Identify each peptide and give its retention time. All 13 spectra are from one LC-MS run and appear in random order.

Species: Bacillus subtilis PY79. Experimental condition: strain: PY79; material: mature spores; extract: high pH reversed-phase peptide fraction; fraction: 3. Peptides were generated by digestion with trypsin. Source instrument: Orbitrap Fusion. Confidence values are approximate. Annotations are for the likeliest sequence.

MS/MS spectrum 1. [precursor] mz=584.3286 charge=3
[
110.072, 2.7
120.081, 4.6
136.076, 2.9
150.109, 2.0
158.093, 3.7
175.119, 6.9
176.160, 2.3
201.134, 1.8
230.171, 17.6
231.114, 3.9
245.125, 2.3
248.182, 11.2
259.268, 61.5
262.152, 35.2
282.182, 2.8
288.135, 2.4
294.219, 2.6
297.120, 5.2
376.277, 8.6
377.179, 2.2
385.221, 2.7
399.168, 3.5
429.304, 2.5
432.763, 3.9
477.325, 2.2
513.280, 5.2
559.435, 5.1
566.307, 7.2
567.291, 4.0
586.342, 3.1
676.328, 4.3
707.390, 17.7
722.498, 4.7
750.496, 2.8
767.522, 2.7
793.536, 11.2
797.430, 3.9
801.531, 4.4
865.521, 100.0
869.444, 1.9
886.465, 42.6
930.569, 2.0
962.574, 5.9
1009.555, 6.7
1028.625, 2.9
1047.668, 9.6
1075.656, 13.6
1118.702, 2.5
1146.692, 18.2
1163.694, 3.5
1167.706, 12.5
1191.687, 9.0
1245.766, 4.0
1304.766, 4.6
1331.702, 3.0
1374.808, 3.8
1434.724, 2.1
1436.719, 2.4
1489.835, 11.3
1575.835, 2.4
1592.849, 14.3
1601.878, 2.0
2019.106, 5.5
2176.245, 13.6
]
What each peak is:
136.08 → imm(Y)
158.09 → y1-NH3
175.12 → y1
230.17 → whole tag
245.13 → y2-NH3
262.15 → y2
282.18 → int. PLA
294.22 → b1 2+
377.18 → y3
559.44 → a1
676.33 → y6
722.50 → a2
750.50 → b2
865.52 → b3
869.44 → y8-NH3
886.47 → y8
962.57 → b4
1047.67 → a5
1075.66 → b5
1118.70 → a6
1146.69 → b6
1245.77 → b7
1374.81 → b8
1489.84 → b9
Call: [+229.1629]-K[+229.1629]YDPLAVEDSR
How sure: 99%
tR = 49.1 min

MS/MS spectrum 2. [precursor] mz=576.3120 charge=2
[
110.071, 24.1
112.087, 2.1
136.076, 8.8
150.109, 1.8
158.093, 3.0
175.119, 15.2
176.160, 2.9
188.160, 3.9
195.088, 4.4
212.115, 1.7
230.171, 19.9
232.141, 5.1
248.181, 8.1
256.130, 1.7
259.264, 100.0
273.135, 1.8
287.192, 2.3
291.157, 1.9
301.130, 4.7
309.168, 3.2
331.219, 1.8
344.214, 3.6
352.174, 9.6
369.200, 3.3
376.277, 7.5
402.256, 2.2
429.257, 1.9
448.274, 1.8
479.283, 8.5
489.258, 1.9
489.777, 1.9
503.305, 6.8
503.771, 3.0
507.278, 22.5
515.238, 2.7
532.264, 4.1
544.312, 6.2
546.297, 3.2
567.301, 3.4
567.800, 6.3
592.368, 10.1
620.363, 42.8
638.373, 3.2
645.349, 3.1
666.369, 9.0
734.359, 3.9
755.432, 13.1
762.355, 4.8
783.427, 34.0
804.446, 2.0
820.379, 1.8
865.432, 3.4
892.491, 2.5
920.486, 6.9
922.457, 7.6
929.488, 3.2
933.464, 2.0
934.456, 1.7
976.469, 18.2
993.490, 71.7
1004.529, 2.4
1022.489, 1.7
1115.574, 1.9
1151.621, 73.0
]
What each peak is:
110.07 → imm(H)
112.09 → imm(R-NH3)
136.08 → imm(Y)
158.09 → y1-NH3
175.12 → y1
230.17 → whole tag
232.14 → y2
287.19 → b1
344.21 → b2
352.17 → y3-NH3
369.20 → y3
479.28 → a3
489.26 → b7 2+
507.28 → b3
515.24 → y4-NH3
532.26 → y4
567.80 → parent-NH3 2+
592.37 → a4
620.36 → b4
645.35 → y5
755.43 → a5
783.43 → b5
865.43 → y7
892.49 → a6
920.49 → b6
1151.62 → parent
Call: [+229.1629]-GGYLYHGR
How sure: 99%
tR = 22.2 min

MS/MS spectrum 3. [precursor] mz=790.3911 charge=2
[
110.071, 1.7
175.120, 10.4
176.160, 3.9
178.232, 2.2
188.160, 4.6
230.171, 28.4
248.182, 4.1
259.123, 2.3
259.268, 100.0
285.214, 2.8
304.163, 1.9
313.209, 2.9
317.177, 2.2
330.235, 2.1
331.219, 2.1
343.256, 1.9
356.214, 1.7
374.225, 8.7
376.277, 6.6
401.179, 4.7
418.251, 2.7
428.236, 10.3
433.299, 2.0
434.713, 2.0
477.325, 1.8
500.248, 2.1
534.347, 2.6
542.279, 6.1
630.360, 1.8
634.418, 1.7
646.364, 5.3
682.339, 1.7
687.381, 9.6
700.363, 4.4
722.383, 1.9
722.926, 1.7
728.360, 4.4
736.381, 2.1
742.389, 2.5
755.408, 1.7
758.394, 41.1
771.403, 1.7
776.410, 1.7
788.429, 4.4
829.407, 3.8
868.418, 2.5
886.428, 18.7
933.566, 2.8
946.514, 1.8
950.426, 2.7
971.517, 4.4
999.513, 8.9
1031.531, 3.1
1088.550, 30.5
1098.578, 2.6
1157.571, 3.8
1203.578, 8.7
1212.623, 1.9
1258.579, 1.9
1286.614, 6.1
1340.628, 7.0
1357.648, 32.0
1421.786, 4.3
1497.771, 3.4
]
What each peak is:
175.12 → y1
230.17 → whole tag
304.16 → y2
401.18 → y3-NH3
428.24 → b2-CH4SO
500.25 → y4-NH3
542.28 → b4-CH4SO
630.36 → y5
687.38 → y6
728.36 → b5-CH4SO
758.39 → parent-CH4SO 2+
771.40 → y7-NH3
788.43 → y7
829.41 → b6-CH4SO
886.43 → b7-CH4SO
950.43 → b7
999.51 → b8-CH4SO
1031.53 → y9
1088.55 → y10
1098.58 → b9-CH4SO
1203.58 → y11
1212.62 → b10-CH4SO
Call: [+229.1629]-M[+15.9949]DGGWTGIVNER
How sure: 99%
tR = 51.5 min

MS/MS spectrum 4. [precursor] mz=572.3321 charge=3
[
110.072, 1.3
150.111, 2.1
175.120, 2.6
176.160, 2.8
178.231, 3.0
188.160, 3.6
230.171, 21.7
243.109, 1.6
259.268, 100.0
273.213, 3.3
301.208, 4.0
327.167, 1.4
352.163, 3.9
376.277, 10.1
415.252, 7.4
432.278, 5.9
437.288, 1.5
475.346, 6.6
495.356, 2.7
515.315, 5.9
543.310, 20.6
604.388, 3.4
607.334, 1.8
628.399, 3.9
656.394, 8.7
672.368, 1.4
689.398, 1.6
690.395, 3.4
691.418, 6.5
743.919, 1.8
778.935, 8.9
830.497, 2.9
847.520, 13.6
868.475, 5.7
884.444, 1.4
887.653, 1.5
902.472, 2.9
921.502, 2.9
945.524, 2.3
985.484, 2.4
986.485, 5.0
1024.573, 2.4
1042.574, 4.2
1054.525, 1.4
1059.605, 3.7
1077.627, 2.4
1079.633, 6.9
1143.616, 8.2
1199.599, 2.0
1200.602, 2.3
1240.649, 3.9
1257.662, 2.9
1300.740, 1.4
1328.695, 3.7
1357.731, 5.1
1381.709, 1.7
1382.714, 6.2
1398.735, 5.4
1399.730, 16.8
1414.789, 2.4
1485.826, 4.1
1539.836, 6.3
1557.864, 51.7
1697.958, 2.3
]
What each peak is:
230.17 → whole tag
273.21 → a1
301.21 → b1
376.28 → y1
415.25 → b2
475.35 → y2
515.32 → a3
543.31 → b3
604.39 → y3
628.40 → a4
656.39 → b4
691.42 → y4
830.50 → y5-NH3
847.52 → y5
868.48 → b6
945.52 → y6-NH3
1024.57 → b7
1042.57 → y7-NH3
1059.61 → y7
1240.65 → b9
1300.74 → y9
1414.79 → y10
Call: [+229.1629]-ANQLPDRSEVK[+229.1629]
How sure: 99%
tR = 31.7 min

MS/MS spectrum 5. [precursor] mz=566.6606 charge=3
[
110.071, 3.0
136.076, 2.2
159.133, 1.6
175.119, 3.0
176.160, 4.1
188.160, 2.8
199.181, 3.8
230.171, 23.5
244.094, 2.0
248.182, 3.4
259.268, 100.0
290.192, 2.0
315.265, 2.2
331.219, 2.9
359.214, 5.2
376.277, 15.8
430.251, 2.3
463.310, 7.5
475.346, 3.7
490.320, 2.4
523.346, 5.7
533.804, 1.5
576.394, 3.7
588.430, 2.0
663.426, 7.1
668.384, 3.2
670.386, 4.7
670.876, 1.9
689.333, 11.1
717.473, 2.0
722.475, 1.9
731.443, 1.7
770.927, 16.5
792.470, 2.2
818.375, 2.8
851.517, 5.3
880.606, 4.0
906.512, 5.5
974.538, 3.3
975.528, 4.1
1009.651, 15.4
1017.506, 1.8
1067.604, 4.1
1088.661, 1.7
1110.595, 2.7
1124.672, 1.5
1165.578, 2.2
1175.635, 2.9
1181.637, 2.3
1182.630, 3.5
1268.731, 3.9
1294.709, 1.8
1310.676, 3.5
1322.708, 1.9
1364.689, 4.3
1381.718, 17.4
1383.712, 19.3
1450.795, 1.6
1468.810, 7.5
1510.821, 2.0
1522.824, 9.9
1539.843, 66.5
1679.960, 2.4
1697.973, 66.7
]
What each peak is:
230.17 → whole tag
331.22 → a1
359.21 → b1
376.28 → y1
430.25 → b2
523.35 → y2
670.39 → y8 2+
689.33 → b5
818.38 → b6
880.61 → y3
1009.65 → y4
1124.67 → y5
1175.64 → b7
1268.73 → y7
1294.71 → a8
1322.71 → b8
1697.97 → parent
Call: [+229.1629]-EAGSDEK[+229.1629]FK[+229.1629]
How sure: 99%
tR = 33.5 min

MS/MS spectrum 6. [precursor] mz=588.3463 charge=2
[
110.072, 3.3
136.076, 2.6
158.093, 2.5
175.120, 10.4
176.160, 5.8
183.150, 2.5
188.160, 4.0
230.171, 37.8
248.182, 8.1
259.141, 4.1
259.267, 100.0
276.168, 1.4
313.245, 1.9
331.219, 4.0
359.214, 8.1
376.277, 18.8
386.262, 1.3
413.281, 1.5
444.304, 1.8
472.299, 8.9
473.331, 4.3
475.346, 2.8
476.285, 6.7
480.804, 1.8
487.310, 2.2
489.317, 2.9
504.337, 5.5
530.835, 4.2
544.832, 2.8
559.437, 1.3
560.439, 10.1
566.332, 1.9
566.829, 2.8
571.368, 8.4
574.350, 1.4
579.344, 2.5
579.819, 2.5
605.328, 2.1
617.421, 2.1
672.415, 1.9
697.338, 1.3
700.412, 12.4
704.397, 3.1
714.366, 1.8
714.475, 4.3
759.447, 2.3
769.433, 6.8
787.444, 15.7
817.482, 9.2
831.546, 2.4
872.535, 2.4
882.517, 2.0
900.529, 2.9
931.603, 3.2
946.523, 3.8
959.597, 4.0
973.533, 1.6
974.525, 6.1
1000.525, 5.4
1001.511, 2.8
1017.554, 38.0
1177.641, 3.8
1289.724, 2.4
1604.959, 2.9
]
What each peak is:
158.09 → y1-NH3
175.12 → y1
230.17 → whole tag
259.14 → y2-NH3
276.17 → y2
331.22 → a1
359.21 → b1
444.30 → a2
472.30 → b2
476.29 → y4
571.37 → b3
579.34 → parent-H2O 2+
605.33 → y5
672.42 → a4
700.41 → b4
704.40 → y6
759.45 → a5
769.43 → b5-H2O
787.44 → b5
817.48 → y7
872.54 → a6
882.52 → b6-H2O
900.53 → b6
Call: [+229.1629]-ELVESITR
How sure: 99%
tR = 46.9 min

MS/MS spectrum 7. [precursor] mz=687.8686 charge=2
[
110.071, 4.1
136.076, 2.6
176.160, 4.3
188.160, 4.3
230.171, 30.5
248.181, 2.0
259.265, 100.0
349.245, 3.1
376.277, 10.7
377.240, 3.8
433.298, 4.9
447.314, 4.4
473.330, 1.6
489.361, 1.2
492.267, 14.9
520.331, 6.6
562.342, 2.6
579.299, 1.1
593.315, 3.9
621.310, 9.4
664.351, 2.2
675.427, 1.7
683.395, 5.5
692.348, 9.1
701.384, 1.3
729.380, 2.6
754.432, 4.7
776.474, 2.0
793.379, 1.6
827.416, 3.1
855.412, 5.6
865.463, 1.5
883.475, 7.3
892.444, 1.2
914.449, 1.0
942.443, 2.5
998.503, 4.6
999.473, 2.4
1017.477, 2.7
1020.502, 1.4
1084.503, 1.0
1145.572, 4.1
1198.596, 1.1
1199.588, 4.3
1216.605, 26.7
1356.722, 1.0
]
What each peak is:
136.08 → imm(Y)
230.17 → whole tag
349.25 → a1
376.28 → y1
377.24 → b1
433.30 → y2
492.27 → b2
520.33 → y3
593.32 → a3
621.31 → b3
664.35 → a4
683.40 → y4
692.35 → b4
754.43 → y5
827.42 → a5
855.41 → b5
865.46 → y6-H2O
883.48 → y6
914.45 → a6
942.44 → b6
998.50 → y7
999.47 → b7
Call: [+229.1629]-FDEAYSGK[+229.1629]
How sure: 99%
tR = 43.4 min

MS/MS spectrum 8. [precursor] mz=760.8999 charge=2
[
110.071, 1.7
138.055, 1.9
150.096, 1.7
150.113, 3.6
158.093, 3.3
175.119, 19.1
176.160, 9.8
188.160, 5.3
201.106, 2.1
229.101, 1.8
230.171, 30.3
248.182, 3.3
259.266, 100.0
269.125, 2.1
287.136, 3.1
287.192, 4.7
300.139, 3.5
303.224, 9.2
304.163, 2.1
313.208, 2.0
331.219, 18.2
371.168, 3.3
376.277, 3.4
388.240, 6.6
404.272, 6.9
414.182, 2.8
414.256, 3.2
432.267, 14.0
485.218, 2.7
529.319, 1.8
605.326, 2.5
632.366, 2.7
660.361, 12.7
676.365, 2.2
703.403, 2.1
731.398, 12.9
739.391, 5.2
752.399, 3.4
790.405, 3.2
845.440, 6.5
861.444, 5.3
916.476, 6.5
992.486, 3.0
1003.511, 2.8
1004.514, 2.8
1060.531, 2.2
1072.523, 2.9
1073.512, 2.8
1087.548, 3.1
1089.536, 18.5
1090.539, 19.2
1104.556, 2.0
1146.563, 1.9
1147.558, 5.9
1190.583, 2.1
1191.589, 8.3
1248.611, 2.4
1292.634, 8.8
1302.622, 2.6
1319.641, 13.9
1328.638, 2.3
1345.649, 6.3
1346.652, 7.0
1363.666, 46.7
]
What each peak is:
158.09 → y1-NH3
175.12 → y1
230.17 → whole tag
287.14 → y2-NH3
300.14 → int. PMA
303.22 → a1
304.16 → y2
331.22 → b1
404.27 → a2
414.18 → int. PMAN
414.26 → b2-H2O
432.27 → b2
485.22 → int. PMANA
529.32 → b3
605.33 → y5
632.37 → a4
660.36 → b4
676.37 → y6
703.40 → a5
731.40 → b5
790.41 → y7
845.44 → b6
861.44 → y8
916.48 → b7
992.49 → y9
1003.51 → b8
1004.51 → b8 isotope
1089.54 → y10
1090.54 → y10 isotope
1104.56 → b9
1190.58 → y11
Call: [+229.1629]-TTPMANASTIER
How sure: 99%
tR = 35.6 min

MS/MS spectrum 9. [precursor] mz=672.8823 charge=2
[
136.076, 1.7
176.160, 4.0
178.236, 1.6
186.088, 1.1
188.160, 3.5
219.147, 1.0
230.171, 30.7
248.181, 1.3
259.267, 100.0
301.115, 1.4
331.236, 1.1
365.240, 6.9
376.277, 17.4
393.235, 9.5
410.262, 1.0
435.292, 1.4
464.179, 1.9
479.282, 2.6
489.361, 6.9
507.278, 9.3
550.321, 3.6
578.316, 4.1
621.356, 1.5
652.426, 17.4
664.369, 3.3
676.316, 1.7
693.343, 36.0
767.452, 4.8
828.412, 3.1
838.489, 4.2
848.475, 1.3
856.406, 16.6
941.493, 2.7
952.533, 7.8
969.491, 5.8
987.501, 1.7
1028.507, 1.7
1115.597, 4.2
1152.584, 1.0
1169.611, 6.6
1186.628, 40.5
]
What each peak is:
136.08 → imm(Y)
186.09 → int. NA
230.17 → whole tag
301.12 → int. NAD
365.24 → a1
376.28 → y1
393.24 → b1
464.18 → int. NADY
479.28 → a2
489.36 → y2
507.28 → b2
550.32 → a3
578.32 → b3
652.43 → y3
664.37 → parent-NH3 2+
676.32 → b4-NH3
693.34 → b4
767.45 → y4
828.41 → a5
838.49 → y5
856.41 → b5
941.49 → a6
952.53 → y6
969.49 → b6
Call: [+229.1629]-YNADYIK[+229.1629]
How sure: 99%
tR = 44.4 min

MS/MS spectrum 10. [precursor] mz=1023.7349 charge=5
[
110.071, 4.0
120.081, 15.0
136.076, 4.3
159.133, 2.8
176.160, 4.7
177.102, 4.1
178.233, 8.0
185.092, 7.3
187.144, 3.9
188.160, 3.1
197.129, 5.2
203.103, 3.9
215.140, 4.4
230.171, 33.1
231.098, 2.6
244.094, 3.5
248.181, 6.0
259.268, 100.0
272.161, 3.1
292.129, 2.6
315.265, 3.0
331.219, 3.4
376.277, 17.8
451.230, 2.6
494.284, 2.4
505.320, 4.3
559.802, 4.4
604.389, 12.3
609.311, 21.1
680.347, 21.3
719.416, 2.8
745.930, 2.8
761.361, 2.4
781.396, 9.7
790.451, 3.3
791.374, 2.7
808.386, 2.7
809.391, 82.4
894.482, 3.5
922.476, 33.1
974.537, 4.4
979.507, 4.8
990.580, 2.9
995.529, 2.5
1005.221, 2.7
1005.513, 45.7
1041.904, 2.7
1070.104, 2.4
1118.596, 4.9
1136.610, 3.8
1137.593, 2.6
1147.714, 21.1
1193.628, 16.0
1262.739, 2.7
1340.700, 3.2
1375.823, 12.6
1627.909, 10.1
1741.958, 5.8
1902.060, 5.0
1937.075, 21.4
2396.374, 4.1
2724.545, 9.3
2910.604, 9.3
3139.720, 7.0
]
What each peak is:
110.07 → imm(H)
120.08 → imm(F)
136.08 → imm(Y)
185.09 → int. TT-H2O
187.14 → int. IT-CO
197.13 → int. PV
203.10 → int. TT
215.14 → int. IT
230.17 → whole tag
231.10 → int. TE
244.09 → int. DQ
272.16 → int. TLG
292.13 → int. GFS
331.22 → b1
376.28 → y1
494.28 → b2
505.32 → y2
604.39 → y3
609.31 → b3
680.35 → b4
719.42 → y4
745.93 → y9 2+
781.40 → a5
790.45 → y5
791.37 → b5-H2O
809.39 → b5
894.48 → a6
922.48 → b6
1005.51 → b7-H2O
1118.60 → b8-H2O
1136.61 → b8
1147.71 → y6
1193.63 → b9
1262.74 → y7
1340.70 → b10
1375.82 → y8
1627.91 → y10
1741.96 → y11
2396.37 → y15
Call: [+229.1629]-TYDAEITLGFSTTTEDQTGETVETK[+229.1629]PVNHDIDK[+229.1629]ADVEK[+229.1629]
How sure: 99%
tR = 83.0 min

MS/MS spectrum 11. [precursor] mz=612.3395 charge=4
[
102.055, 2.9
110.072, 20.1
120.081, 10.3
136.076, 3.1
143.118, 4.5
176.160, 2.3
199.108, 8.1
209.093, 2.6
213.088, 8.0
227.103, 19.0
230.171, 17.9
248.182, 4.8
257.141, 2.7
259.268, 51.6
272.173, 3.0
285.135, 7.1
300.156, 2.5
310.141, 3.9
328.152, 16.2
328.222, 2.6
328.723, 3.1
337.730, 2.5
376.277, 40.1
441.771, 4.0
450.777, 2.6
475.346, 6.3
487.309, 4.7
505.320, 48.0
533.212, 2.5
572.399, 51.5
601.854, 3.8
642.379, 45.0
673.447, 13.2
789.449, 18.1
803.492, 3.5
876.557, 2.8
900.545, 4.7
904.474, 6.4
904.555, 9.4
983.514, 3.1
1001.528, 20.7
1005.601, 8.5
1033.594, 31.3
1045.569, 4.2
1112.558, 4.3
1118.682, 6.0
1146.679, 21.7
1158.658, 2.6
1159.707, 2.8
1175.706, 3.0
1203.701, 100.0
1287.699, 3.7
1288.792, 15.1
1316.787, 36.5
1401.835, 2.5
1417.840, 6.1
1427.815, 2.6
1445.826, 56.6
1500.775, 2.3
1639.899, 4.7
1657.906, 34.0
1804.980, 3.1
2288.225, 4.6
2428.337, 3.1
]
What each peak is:
102.06 → imm(E)
110.07 → imm(H)
120.08 → imm(F)
199.11 → int. EP-CO
209.09 → int. EP-H2O
213.09 → int. PD
227.10 → int. EP
230.17 → whole tag
257.14 → int. FH-CO
285.14 → int. FH
300.16 → int. ELG
376.28 → y1
487.31 → y2-H2O
505.32 → y2
642.38 → y3
789.45 → y4
876.56 → a4
904.47 → y5
904.56 → b4
983.51 → y6-H2O
1001.53 → y6
1005.60 → a5
1033.59 → b5
1112.56 → y7-H2O
1118.68 → a6
1146.68 → b6
1175.71 → a7
1203.70 → b7
1288.79 → a8
1316.79 → b8
1417.84 → a9
1427.82 → b9-H2O
1445.83 → b9
1639.90 → b11-H2O
1657.91 → b11
1804.98 → b12
Call: [+229.1629]-SK[+229.1629]TEELGIEPDFHEK[+229.1629]
How sure: 99%
tR = 59.9 min

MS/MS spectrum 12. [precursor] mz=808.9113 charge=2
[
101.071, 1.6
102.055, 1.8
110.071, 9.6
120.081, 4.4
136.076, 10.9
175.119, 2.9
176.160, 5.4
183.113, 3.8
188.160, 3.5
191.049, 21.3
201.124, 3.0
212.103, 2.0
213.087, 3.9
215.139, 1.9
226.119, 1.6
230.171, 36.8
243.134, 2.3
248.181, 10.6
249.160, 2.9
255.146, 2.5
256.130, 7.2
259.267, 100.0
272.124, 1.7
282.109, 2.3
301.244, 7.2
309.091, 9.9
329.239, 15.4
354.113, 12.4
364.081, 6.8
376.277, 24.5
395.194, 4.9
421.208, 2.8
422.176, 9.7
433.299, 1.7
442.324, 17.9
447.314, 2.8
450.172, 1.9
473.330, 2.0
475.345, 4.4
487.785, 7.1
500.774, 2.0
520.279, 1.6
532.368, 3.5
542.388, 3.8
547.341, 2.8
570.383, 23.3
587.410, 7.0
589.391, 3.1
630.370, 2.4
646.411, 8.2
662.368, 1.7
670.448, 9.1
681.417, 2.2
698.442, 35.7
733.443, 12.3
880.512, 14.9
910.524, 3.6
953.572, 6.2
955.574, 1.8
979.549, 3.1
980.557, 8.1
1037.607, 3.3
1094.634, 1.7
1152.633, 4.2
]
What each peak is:
120.08 → imm(F)
136.08 → imm(Y)
230.17 → whole tag
376.28 → y1
475.35 → y2
532.37 → y3
589.39 → y4
646.41 → y5
733.44 → y6
880.51 → y7
Call: [+42.0106]-M[+15.9949]YIDGVFSGGGVK[+229.1629]
How sure: 99%
tR = 76.9 min

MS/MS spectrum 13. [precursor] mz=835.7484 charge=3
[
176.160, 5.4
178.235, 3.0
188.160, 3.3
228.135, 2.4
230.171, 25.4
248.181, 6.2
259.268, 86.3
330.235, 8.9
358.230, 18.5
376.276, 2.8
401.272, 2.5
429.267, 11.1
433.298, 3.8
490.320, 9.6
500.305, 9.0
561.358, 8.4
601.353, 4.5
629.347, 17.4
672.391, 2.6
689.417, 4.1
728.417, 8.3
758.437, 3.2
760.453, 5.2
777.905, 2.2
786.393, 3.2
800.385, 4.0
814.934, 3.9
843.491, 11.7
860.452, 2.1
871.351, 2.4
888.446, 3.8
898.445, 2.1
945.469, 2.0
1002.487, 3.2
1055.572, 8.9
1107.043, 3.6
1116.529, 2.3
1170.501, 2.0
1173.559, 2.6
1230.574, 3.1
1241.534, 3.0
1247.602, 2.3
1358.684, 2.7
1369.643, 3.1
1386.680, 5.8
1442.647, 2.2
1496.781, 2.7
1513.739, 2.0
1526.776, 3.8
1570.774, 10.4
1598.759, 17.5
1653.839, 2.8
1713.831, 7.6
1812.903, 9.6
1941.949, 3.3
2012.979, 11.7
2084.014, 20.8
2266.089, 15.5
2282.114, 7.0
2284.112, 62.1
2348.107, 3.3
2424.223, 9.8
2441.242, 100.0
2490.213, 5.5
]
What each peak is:
230.17 → whole tag
330.24 → a1
358.23 → b1
376.28 → y1
401.27 → a2
429.27 → b2
433.30 → y2
490.32 → y3
500.31 → b3
561.36 → y4
601.35 → a4
629.35 → b4
672.39 → y5-NH3
689.42 → y5
728.42 → b5
760.45 → y6
843.49 → y7-CH4SO
860.45 → a6
888.45 → b6
945.47 → b7
1002.49 → b8
1055.57 → y9-CH4SO
1116.53 → b10
1173.56 → b11
1230.57 → b12
1358.68 → a13
1369.64 → b13-NH3
1386.68 → b13
1496.78 → y15-CH4SO
1570.77 → a15
1598.76 → b15
1713.83 → y17-CH4SO
1812.90 → y18-CH4SO
1941.95 → y19-CH4SO
2012.98 → y20-CH4SO
2084.01 → y21-CH4SO
Call: [+229.1629]-QAAEVC[+57.0215]GGGGGGRPDM[+15.9949]AQAGGK[+229.1629]
How sure: 99%
tR = 22.9 min